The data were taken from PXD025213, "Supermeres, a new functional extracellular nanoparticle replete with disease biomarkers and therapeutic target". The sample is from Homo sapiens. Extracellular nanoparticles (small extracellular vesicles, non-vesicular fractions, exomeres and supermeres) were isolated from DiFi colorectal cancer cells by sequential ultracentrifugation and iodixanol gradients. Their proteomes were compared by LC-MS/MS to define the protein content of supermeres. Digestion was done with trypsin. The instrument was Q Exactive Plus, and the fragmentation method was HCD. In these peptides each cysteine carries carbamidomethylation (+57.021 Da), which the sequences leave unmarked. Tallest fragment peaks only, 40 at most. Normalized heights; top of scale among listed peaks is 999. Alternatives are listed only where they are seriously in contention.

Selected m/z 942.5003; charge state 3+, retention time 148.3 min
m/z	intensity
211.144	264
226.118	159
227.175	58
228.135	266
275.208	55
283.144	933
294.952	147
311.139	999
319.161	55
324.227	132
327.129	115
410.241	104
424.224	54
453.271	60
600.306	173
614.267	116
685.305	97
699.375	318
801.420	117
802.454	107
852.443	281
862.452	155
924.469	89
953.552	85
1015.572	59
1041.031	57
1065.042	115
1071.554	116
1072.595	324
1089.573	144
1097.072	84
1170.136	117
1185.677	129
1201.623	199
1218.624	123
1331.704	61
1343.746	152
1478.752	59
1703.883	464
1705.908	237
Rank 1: YFLPIIEM[Oxidation]VPQFLENLTDEELKK (probable)
Elemental formula: C132H205N27O39S; Precursor mass error: +6.4 ppm; Intensity explained: 70%; Bonds covered: 9 of 22; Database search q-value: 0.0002; Species: Homo sapiens; Observed mass: 2824.479 Da; Order not shown by the fragments: Y1-F2, P4-V9, P10-Q11, N15-L16, T17-L21
Ions assigned:
b(2)	311.139
a(2)	283.144
y(14)	1703.883
int(PIIEM[Oxidation]V)	699.375
y(14)++	852.443
int(NL)	228.135
int(LP)	211.144
y(20)++	1201.623
int(PIIEM[Oxidation])	600.306
int(PQ)	226.118
y(7)	862.452
y(9)	1089.573
int(LPI)	324.227
y(10)	1218.624
y(20)+++	801.420
y(9)-H2O	1071.554
y(11)	1331.704
int(PIIE)	453.271
y(12)	1478.752
int(II)	227.175
y(2)	275.208
b(3)	424.224